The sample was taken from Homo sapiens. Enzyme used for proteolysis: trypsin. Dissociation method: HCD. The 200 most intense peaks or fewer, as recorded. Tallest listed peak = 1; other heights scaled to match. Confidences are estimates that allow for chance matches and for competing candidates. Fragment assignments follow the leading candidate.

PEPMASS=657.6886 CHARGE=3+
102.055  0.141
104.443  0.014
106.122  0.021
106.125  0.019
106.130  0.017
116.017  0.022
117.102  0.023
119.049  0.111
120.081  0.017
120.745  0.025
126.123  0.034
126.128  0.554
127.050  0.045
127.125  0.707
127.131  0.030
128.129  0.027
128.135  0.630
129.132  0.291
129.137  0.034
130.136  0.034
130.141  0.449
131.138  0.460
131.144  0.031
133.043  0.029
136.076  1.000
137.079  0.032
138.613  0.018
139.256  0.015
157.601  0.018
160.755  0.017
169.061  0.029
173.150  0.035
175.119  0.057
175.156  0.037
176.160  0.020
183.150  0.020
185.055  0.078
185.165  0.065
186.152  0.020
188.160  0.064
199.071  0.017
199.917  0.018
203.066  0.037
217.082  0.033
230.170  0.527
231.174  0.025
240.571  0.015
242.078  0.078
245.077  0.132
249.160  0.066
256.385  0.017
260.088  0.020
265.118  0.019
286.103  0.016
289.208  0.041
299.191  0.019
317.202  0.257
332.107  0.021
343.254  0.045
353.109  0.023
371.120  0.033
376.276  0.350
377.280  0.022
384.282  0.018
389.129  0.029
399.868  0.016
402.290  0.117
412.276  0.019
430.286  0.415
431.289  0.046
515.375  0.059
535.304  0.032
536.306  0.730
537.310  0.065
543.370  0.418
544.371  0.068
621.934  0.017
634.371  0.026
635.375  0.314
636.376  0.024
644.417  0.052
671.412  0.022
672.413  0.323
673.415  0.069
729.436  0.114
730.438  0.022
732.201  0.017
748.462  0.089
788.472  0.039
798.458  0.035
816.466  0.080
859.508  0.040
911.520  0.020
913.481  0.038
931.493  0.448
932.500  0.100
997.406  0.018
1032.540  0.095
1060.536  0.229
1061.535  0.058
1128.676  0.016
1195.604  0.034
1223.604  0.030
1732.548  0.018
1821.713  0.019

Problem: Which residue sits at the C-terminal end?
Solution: The residue is lysine (K).

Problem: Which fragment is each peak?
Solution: 376.276 is y1, 536.306 is y2, 635.375 is y3, 748.462 is y4, 911.520 is y5, 317.202 is b1, 430.286 is b2, 543.370 is b3, 672.413 is b4, 729.436 is b5, 816.466 is b6, 931.493 is b7, 1060.536 is b8, 1223.604 is b9, 412.276 is b2-H2O, 798.458 is b6-H2O, 913.481 is b7-H2O, 289.208 is a1, 402.290 is a2, 515.375 is a3, 644.417 is a4, 788.472 is a6, 1032.540 is a8, 1195.604 is a9, 185.055 is internal SD-H2O, 203.066 is internal SD, 217.082 is internal DE-CO, 242.078 is internal GSD-H2O, 245.077 is internal DE, 260.088 is internal GSD, 332.107 is internal SDE, 389.129 is internal EGSD, 102.055 is immonium E, 133.043 is immonium C(cam), 136.076 is immonium Y, 230.170 is tag ion, 126.123 is reporter, 126.128 is reporter, 127.125 is reporter, 127.131 is reporter, 128.129 is reporter, 128.135 is reporter, 129.132 is reporter, 129.137 is reporter, 130.136 is reporter, 130.141 is reporter, 131.138 is reporter, 131.144 is reporter, 137.079 is immonium Y M+1, 231.174 is tag ion M+1, 377.280 is y1 M+1, 431.289 is b2 M+1, 537.310 is y2 M+1, 544.371 is b3 M+1, 636.376 is y3 M+1, 673.415 is b4 M+1, 730.438 is b5 M+1, 932.500 is b7 M+1, 1061.535 is b8 M+1

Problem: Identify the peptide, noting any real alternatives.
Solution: (+229.16)-SILEGSDEYLVC(+57.02)K(+229.16), 99%

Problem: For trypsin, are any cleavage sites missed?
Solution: None were missed.

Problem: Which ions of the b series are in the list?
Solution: b1, b2, b3, b4, b5, b6, b7, b8 and b9.